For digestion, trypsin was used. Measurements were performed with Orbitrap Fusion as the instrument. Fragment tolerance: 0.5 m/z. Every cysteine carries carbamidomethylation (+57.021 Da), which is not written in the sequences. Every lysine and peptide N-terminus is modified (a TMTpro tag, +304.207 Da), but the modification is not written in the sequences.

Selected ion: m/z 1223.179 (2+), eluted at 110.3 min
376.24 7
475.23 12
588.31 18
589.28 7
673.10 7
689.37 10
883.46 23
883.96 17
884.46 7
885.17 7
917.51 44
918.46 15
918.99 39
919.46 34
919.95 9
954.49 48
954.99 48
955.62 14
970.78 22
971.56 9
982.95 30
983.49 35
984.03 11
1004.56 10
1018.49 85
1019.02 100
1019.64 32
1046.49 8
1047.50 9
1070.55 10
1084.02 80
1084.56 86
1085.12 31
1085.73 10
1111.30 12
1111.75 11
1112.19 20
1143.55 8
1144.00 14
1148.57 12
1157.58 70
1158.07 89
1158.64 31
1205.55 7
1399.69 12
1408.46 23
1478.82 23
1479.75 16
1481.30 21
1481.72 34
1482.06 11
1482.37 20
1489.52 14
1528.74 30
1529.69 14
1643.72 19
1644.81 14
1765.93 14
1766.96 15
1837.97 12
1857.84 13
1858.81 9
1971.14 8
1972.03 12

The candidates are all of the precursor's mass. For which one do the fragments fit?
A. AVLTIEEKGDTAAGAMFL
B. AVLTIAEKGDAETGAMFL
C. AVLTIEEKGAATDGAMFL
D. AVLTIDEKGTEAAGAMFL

Answer: D
b and y ion matches: 15 for A, 12 for B, 12 for C and 20 for D.

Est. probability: 99%
Annotated peaks:
* 376.24 = b(1)
* 475.23 = b(2)
* 588.31 = b(3)
* 589.28 = b(3)+i
* 689.37 = b(4)
* 883.46 = b(11)²⁺
* 917.51 = b(6)
* 918.46 = b(6)+i
* 918.99 = b(12)²⁺
* 954.49 = b(13)²⁺
* 983.49 = b(14)²⁺
* 1019.02 = b(15)²⁺
* 1046.49 = b(7)
* 1084.02 = b(16)²⁺
* 1158.07 = b(17)²⁺
* 1399.69 = y(11)
* 1478.82 = b(8)
* 1479.75 = b(8)+i
* 1528.74 = y(12)
* 1529.69 = y(12)+i
* 1643.72 = y(13)
* 1644.81 = y(13)+i
* 1765.93 = b(11)
* 1766.96 = b(11)+i
* 1857.84 = y(15)
* 1858.81 = y(15)+i
* 1971.14 = y(16)
* 1972.03 = y(16)+i